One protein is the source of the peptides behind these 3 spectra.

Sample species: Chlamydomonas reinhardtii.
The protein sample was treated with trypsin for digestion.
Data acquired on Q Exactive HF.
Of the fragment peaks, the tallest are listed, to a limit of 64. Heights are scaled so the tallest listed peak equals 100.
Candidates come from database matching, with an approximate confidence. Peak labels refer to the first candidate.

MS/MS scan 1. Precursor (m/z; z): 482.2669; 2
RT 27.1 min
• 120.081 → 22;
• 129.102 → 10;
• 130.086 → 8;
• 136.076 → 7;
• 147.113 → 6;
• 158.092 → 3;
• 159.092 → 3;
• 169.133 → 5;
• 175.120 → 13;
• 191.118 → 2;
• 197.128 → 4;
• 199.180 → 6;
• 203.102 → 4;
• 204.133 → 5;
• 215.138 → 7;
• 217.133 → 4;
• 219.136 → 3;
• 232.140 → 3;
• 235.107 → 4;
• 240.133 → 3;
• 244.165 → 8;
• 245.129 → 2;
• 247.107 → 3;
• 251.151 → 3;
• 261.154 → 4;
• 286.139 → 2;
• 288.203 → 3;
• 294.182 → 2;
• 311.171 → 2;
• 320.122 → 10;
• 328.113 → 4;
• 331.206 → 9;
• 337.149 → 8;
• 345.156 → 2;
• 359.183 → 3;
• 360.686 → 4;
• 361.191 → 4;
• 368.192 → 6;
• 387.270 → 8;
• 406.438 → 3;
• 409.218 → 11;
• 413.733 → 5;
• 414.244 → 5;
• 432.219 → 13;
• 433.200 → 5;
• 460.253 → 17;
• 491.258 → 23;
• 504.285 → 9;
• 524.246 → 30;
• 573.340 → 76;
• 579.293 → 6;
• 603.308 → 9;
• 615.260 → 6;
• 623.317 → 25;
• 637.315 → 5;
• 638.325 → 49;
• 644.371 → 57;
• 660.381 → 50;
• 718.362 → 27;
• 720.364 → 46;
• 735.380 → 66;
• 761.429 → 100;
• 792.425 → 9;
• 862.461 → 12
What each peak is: {"158.09": "y1-NH3", "159.09": "immonium W", "175.12": "y1", "203.10": "b2", "286.14": "b3-H2O", "387.27": "y3", "660.38": "y5", "761.43": "y6"}
Putative peptide: TTTSWLVR
Conf.: confident
Close rivals: n/a
Probable second peptide in the scan: GDFAIEVGR, 2+, precursor 482.25. Ions: y2 232.14, b3 320.12, y3 331.21, y4 460.25, y6 644.37

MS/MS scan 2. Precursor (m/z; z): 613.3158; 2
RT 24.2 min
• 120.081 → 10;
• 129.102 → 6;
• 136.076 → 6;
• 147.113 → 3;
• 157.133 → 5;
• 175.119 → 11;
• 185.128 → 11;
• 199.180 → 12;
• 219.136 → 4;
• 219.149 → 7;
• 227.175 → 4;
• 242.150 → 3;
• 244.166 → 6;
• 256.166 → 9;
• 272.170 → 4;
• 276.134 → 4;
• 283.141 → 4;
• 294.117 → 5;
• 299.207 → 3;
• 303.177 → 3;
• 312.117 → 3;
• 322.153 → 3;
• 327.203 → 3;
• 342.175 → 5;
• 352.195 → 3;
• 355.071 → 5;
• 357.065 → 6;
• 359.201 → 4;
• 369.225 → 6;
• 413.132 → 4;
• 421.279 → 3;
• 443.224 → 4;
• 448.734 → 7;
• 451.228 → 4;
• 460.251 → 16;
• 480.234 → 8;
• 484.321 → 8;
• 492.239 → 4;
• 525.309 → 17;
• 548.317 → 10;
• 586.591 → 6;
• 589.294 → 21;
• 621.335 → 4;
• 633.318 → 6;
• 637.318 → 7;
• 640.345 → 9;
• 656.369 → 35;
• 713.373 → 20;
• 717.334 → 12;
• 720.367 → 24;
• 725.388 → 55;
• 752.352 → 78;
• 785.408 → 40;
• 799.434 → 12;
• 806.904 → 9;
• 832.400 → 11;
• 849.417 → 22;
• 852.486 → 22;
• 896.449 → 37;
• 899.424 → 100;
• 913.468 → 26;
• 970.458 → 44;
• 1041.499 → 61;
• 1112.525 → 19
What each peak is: {"120.08": "immonium F", "136.08": "immonium Y", "157.13": "a2", "175.12": "y1", "185.13": "b2", "256.17": "b3", "299.21": "a4", "327.20": "b4", "342.18": "y3-NH3", "359.20": "y3", "443.22": "y4-NH3", "460.25": "y4", "589.29": "y5", "752.35": "y6", "849.42": "b8-H2O", "899.42": "y7", "970.46": "y8", "1041.50": "y9", "1112.53": "y10"}
Putative peptide: LAAAFYETPSR
Conf.: confident
Close rivals: n/a

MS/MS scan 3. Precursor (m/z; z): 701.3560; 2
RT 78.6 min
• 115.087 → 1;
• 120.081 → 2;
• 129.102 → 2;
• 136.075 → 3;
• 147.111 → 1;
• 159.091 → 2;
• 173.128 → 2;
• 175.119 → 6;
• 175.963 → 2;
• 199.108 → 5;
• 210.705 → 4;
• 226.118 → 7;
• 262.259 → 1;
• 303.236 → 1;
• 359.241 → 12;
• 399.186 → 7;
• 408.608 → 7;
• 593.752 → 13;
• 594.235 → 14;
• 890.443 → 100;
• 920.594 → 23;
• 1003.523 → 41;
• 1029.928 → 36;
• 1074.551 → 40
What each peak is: {"175.12": "y1", "199.11": "b2", "359.24": "y3", "399.19": "b4", "890.44": "y8", "1003.52": "y9", "1074.55": "y10"}
Putative peptide: TPEALGDMLDALR
Conf.: confident
Close rivals: n/a

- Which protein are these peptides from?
  Mur ligase central domain-containing protein (CHLRE_12g519900v5, A0A2K3D404).

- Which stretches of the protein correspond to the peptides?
  LAAAFYETPSR (279-289), TTTSWLVR (303-310), TPEALGDMLDALR (585-597).

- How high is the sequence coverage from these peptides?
  32 of 803 residues; coverage 4%.